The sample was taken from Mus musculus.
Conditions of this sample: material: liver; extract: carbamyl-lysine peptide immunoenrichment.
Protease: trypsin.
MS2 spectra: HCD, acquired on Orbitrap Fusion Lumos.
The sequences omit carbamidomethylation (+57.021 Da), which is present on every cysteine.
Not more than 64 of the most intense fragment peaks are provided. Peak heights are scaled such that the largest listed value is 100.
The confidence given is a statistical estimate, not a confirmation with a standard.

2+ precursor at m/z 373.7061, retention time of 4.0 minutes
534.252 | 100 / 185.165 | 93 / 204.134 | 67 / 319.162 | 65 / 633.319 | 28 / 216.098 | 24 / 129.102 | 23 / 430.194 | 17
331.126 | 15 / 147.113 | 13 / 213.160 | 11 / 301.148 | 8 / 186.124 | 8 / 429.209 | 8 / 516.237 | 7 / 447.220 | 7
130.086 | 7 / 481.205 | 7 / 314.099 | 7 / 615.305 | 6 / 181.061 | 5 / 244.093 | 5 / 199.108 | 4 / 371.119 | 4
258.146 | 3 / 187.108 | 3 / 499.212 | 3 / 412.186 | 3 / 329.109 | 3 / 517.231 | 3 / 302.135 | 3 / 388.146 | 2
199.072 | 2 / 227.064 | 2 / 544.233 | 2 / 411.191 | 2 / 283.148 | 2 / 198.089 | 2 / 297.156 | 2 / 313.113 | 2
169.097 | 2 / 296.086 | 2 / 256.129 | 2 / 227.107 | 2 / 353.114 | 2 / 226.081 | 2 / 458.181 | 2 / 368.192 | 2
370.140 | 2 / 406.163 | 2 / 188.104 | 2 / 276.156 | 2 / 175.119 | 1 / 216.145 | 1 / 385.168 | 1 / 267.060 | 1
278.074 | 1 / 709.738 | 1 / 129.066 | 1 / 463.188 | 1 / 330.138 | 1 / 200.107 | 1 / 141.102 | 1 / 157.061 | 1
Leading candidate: LVSQDGK
ID confidence: 99%
PTMs: none
Elemental formula: C31H55N9O12
Monoisotopic mass: 745.3970 Da
Intensity explained: 86%
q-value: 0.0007
Identified fragments: 147.113 y1, 204.134 y2, 319.162 y3, 447.220 y4, 534.252 y5, 633.319 y6, 213.160 b2, 129.102 y1-H2O, 130.086 y1-NH3, 186.124 y2-H2O, 187.108 y2-NH3, 301.148 y3-H2O, 302.135 y3-NH3, 429.209 y4-H2O, 430.194 y4-NH3, 516.237 y5-H2O, 517.231 y5-NH3, 615.305 y6-H2O, 185.165 a2, 188.104 internal SQ-CO, 198.089 internal SQ-H2O, 216.098 internal SQ, 244.093 internal QD, 313.113 internal SQD-H2O, 331.126 internal SQD, 388.146 internal SQDG